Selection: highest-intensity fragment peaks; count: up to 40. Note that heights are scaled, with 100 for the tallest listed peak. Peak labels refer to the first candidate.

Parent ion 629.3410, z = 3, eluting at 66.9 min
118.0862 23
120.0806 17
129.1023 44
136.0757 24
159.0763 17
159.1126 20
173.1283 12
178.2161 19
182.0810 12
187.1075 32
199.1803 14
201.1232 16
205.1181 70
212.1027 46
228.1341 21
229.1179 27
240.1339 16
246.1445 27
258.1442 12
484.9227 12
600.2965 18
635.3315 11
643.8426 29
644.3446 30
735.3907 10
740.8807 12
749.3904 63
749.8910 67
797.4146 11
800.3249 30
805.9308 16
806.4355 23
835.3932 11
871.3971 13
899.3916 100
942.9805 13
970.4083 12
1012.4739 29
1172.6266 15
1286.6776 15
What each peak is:
ion	m/z
y2	205.1181
b13²⁺ M+1	749.8910
b13²⁺	749.3904
y2-H2O	187.1075
b11²⁺ M+1	644.3446
b11²⁺	643.8426
y1	118.0862
b14²⁺ M+1	806.4355
b5	600.2965
b14²⁺	805.9308
b2-H2O	240.1339
b10	1172.6266
b11	1286.6776
b13-NH3²⁺	740.8807
b2	258.1442
b11-NH3²⁺	635.3315
b14-NH3²⁺	797.4146
Candidate peptides:
- KEENVKTVLMNPNIASV, probability 99%
Modified residues: none; Molecular formula: C81H140N22O27S; Calculated monoisotopic mass: 1884.9979 Da; Share of listed intensity explained: 46%; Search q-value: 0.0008; Protein match: Carbamoyl-phosphate synthase [ammonia], mitochondrial (CPS1, P31327); Taxon: Homo sapiens; Measured neutral mass: 1885.001 Da

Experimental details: Species: Homo sapiens. Prep note: protease digestion skipped. Precursors were fragmented using HCD; instrument: Orbitrap Fusion Lumos.